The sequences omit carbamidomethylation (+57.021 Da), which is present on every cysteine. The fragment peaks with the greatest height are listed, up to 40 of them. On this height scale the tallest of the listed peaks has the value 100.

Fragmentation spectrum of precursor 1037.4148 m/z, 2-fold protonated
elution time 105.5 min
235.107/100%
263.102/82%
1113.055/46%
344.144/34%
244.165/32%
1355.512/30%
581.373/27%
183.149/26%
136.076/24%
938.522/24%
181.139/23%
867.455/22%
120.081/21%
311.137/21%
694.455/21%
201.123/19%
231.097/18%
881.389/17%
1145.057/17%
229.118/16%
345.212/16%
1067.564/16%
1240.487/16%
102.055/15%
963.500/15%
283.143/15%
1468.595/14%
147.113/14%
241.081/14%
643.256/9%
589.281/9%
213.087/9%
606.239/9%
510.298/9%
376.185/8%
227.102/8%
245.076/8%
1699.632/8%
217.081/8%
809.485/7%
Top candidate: DFLDDLDDEDYEEDTPK
Probability: 0.99
Theoretical neutral mass: 2072.8222 Da | Error: -3.5 ppm | Cleavages seen: 10 of 16 | Protein: Zinc finger protein ubi-d4 (DPF2, Q92785) | Location: 162-178 | Protein's organism: Homo sapiens
Peaks accounted for:
235.107/100% = a2
263.102/82% = b2
1113.055/46% = ?
344.144/34% = internal LDD
244.165/32% = y2
1355.512/30% = y11
581.373/27% = ?
183.149/26% = ?
136.076/24% = Y immonium
938.522/24% = ?
181.139/23% = ?
867.455/22% = ?
120.081/21% = F immonium
311.137/21% = ?
694.455/21% = ?
201.123/19% = internal LD-CO
231.097/18% = ?
881.389/17% = y7
1145.057/17% = ?
229.118/16% = internal LD
345.212/16% = y3
1067.564/16% = ?
1240.487/16% = y10
102.055/15% = E immonium
963.500/15% = ?
283.143/15% = ?
1468.595/14% = y12
147.113/14% = y1
241.081/14% = ?
643.256/9% = ?
589.281/9% = y5
213.087/9% = ?
606.239/9% = b5
510.298/9% = ?
376.185/8% = b3
227.102/8% = ?
245.076/8% = internal DE
1699.632/8% = ?
217.081/8% = internal DT
809.485/7% = ?

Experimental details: The specimen is from Homo sapiens. Conditions of this sample: material: T lymphocyte nuclei; extract: TiO2 phosphopeptide enrichment; silac mix: resting vs IL-2 stimulated 5 min. Note that fragmentation was by HCD.